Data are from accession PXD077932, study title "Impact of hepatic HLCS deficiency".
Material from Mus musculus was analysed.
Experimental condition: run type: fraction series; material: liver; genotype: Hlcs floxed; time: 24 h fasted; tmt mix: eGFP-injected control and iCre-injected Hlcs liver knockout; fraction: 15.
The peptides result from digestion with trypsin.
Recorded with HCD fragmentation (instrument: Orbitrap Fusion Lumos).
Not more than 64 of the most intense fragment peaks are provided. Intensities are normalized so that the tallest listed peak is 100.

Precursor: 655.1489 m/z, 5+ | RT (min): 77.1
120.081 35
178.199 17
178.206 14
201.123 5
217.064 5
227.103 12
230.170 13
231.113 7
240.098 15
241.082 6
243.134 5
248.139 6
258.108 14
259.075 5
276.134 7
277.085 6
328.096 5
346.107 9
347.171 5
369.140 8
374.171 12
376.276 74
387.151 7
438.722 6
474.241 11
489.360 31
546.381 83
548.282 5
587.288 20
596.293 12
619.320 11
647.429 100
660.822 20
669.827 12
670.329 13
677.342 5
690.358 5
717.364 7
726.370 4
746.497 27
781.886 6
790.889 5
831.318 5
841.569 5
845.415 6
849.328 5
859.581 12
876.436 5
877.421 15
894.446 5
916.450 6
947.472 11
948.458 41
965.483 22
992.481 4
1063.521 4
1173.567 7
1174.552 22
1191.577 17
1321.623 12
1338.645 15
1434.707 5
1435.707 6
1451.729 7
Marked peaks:
mz,ion
376.276,y1 +K(+229.16)
489.360,y2 +I
546.381,y3 +G
647.429,y4 +T
746.497,y5 +V
859.581,y6 +L
276.134,b2 +QF
347.171,b3 +A
894.446,b8
965.483,b9 +A
1191.577,b11 +PE
596.293,b11++
1338.645,b12 +F
669.827,b12++
1451.729,b13 +I
726.370,b13++
790.889,b14++ +E
841.569,y6-H2O
677.342,b6-NH3
876.436,b8-H2O
877.421,b8-NH3
438.722,b8-H2O++
947.472,b9-H2O
948.458,b9-NH3
474.241,b9-H2O++
1173.567,b11-H2O
1174.552,b11-NH3
587.288,b11-H2O++
1321.623,b12-NH3
660.822,b12-H2O++
1434.707,b13-NH3
717.364,b13-H2O++
781.886,b14-H2O++
248.139,a2
201.123,int(VT)
227.103,int(PE)
240.098,int(EQ-H2O)
243.134,int(IE)
258.108,int(EQ)
259.075,int(EM(+15.99)-H2O)
277.085,int(EM(+15.99))
369.140,int(EQE-H2O)
374.171,int(PEF)
387.151,int(EQE)
548.282,int(PIHAE)
619.320,int(PIHAEA)
120.081,Imm-F
230.170,cleaved tag
670.329,b12++ iso1
1435.707,b13-NH3 iso1
Best candidate: QFAPIHAEAPEFIEM(+15.99)SVEQEILVTGIK(+229.16) (confidence 99%)
Modifications: oxidation on M15 and a TMT 6/10/11-plex tag on K27
Cleavages seen: 14 of 26
Protein match: ATP synthase F(1) complex catalytic subunit beta, mitochondrial (Atp5f1b, P56480)
Location: 162-188
Organism: Mus musculus
Precursor neutral mass: 3270.708 Da
Order taken from the database: Q1-F2, P4-E8, P10-E11, M15-I21